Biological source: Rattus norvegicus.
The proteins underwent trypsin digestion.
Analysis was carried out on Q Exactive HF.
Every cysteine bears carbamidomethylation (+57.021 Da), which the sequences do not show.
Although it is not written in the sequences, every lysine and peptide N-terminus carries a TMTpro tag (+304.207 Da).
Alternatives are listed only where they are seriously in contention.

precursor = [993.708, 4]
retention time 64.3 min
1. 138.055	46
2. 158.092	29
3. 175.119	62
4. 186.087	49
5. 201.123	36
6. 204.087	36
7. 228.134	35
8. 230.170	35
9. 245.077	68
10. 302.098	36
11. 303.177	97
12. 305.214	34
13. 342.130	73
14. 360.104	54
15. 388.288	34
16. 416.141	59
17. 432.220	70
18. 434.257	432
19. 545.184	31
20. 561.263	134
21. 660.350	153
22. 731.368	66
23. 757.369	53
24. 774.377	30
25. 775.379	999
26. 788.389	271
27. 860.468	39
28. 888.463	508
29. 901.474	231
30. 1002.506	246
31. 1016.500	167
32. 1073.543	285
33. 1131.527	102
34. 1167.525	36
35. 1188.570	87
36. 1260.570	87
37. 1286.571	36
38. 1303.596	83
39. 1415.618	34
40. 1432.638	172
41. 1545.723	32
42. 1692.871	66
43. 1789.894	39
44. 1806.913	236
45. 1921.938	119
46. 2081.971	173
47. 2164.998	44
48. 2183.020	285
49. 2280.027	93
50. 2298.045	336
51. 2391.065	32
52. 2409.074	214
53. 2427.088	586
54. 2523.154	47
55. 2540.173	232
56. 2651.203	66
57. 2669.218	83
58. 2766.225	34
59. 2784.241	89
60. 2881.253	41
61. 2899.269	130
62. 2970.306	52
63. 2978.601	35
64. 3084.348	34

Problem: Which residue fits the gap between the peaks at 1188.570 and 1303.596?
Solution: The spacing of 115.026 matches aspartate (D), whose residue mass is 115.027.

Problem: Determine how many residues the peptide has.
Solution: Peptide length = 29 residues.

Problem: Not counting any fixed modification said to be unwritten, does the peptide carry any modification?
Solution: No modifications to list.

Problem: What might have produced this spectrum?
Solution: EPEDINADDEIEDTCDNKEDDLGAVEEQR - very high

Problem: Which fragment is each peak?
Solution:
158.092: y1-NH3
175.119: y1
186.087: internal NA
228.134: internal IN
245.077: internal ED
302.098: internal ADD
303.177: y2
305.214: whole tag
342.130: internal PED
360.104: internal DDE
416.141: internal NADD
432.220: y3
434.257: b1
561.263: y4
660.350: b3
731.368: y6
757.369: b4-H2O
775.379: b4
788.389: y7
860.468: a5
888.463: b5
901.474: y8
1002.506: b6
1016.500: y9
1073.543: b7
1131.527: y10
1188.570: b8
1260.570: y11
1286.571: b9-NH3
1303.596: b9
1415.618: b10-NH3
1432.638: b10
1545.723: b11
1692.871: y12
1789.894: y13-NH3
1806.913: y13
1921.938: y14
2081.971: y15
2164.998: y16-H2O
2183.020: y16
2280.027: y17-H2O
2298.045: y17
2409.074: y18-H2O
2427.088: y18
2523.154: y19-NH3
2540.173: y19
2651.203: y20-H2O
2669.218: y20
2766.225: y21-H2O
2784.241: y21
2881.253: y22-H2O
2899.269: y22
2970.306: y23
3084.348: y24

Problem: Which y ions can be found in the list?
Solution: y1, y2, y3, y4, y6, y7, y8, y9, y10, y11, y12, y13, y14, y15, y16, y17, y18, y19, y20, y21, y22, y23 and y24.

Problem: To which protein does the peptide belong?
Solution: Oxysterol-binding protein (Osbpl11, A6IRL8), residues 347 to 375.

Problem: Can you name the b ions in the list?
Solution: b1, b3, b4, b5, b6, b7, b8, b9, b10 and b11.